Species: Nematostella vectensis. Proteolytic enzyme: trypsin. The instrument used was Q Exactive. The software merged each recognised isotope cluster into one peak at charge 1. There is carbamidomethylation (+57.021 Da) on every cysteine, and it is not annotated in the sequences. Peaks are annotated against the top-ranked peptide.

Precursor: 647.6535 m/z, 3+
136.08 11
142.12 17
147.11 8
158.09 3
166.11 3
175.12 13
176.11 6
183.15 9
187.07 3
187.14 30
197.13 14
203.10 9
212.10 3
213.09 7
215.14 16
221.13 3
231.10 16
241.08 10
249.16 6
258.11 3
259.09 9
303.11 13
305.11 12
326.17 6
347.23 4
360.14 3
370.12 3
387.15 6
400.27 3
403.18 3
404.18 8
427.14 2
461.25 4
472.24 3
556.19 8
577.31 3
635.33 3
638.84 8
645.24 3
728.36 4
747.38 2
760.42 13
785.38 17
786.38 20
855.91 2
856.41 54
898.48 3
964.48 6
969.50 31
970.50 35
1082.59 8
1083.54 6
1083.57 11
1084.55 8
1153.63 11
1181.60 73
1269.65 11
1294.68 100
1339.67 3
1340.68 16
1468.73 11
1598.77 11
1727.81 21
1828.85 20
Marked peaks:
y1 147.11
y3 347.23
y6 728.36
y7 785.38
y8 856.41
y9 969.50
y10 1082.59
y11 1153.63
y11++ 577.31
y13 1339.67
y14 1468.73
b2 215.14
b2-H2O 197.13
b3-H2O 326.17
a2 187.14
int. ADA 258.11
int. TEE 360.14
int. EADA 387.15
y9 M+1 970.50
Possible sequences:
#1 ITEEEADAILAGHEDTVK - 99%
Precursor mass error: +0.6 ppm
Species: Nematostella vectensis
Observed mass: 1939.939 Da
Order taken from the database: I1-T2, A6-D7, H13-D15, T16-V17